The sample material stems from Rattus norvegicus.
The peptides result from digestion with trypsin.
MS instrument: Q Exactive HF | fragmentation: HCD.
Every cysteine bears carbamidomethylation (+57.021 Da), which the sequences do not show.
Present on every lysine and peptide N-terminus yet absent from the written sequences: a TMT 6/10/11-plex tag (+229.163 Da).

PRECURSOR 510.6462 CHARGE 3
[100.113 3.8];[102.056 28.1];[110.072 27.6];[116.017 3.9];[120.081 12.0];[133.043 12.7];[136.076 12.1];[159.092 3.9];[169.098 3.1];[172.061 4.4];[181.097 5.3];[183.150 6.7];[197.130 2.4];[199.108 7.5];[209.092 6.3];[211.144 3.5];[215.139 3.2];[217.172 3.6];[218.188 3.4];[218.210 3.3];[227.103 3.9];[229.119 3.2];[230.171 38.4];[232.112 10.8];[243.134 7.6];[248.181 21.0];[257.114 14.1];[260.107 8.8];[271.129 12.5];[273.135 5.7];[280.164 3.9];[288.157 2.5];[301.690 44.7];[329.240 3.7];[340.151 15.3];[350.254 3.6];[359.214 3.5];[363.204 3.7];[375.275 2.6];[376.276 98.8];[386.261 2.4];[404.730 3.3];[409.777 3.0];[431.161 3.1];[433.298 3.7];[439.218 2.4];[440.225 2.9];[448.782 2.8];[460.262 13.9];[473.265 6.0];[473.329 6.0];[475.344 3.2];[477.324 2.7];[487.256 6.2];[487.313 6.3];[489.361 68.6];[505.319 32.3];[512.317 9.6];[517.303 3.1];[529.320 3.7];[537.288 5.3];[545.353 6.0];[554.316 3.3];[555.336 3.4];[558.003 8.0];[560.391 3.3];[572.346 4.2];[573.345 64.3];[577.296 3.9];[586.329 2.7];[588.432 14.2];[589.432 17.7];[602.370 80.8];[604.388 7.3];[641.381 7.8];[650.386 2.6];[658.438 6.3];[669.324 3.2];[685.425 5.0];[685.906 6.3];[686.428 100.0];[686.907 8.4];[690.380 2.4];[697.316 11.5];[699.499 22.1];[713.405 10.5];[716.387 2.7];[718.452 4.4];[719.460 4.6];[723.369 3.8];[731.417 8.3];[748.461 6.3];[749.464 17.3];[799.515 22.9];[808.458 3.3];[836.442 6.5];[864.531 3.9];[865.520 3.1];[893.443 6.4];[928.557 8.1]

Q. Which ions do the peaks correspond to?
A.
y(1) +K	376.276
y(2) +E	505.319
y(3) +P	602.370
y(3)^2+	301.690
y(4) +E	731.417
b(1) +E	359.214
b(2) +T	460.262
b(3) +L	573.345
b(4) +I	686.428
b(5) +I	799.515
b(6) +E	928.557
y(2)-H2O	487.313
y(4)-H2O	713.405
b(3)-H2O	555.336
a(3)	545.353
a(4)	658.438
int(TL-H2O)	197.130
int(EP-CO)	199.108
int(EP-H2O)	209.092
int(TL)	215.139
int(EP)	227.103
int(IE)	243.134
Imm-E	102.056
tag ion	230.171

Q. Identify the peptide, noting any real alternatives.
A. ETLIIEPEK (very high)

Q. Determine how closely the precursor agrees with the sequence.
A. Theory gives m/z 510.6445; the error is then +3.2 ppm.

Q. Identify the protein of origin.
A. Protein phosphatase 1 regulatory subunit 12A (Ppp1r12a, Q10728), residues 321 to 329.

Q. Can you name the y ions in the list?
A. y1, y2, y3 and y4.